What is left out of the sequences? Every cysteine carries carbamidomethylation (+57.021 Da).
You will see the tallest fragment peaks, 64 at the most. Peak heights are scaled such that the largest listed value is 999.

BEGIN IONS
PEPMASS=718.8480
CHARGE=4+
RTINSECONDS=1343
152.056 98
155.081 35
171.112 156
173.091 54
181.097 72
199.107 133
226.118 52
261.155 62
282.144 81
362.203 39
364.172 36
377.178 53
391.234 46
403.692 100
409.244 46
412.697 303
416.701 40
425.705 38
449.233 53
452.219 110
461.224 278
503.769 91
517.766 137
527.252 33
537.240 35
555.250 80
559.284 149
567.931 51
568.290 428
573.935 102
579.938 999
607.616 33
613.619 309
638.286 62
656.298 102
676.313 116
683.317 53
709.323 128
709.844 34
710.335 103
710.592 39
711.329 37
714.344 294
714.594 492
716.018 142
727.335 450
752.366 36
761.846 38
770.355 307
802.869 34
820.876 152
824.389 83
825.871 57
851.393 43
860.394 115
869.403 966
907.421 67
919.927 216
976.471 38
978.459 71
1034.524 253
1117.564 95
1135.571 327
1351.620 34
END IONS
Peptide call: ATGSTHTAPPITPTTSGTSQAHSSFSTNK, 0.99
Modifications: none
Elemental formula: C120H190N36O46
Calculated mass: 2871.3635 Da
Precursor mass error: -0.2 ppm
Bond coverage: 15 of 28
Observed mass: 2871.363 Da
Fragment assignments:
b2-H2O 155.081
int. TP-CO 171.112
b2 173.091
int. TP-H2O 181.097
int. TP 199.107
y2 261.155
y3 362.203
b8 2+ 364.172
b9-H2O 2+ 403.692
int. PPIT 409.244
b9 2+ 412.697
y4 449.233
b10-H2O 2+ 452.219
b10 2+ 461.224
b11 2+ 517.766
a6 527.252
b6-H2O 537.240
b6 555.250
b12-H2O 2+ 559.284
b12 2+ 568.290
y17 3+ 579.938
y18 3+ 613.619
b7-H2O 638.286
b7 656.298
y13 2+ 676.313
b8-H2O 709.323
prec-H2O 4+ 714.344
prec-NH3 4+ 714.594
y21 3+ 716.018
b8 727.335
y15-NH3 2+ 761.846
y16 2+ 820.876
b9 824.389
y17-H2O 2+ 860.394
y17 2+ 869.403
y8 907.421
y18 2+ 919.927
y19 2+ 976.471
y9 978.459
b11 1034.524
b12-H2O 1117.564
b12 1135.571
y13 1351.620

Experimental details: Enzyme used for proteolysis: trypsin. MS2 fragmentation method: HCD.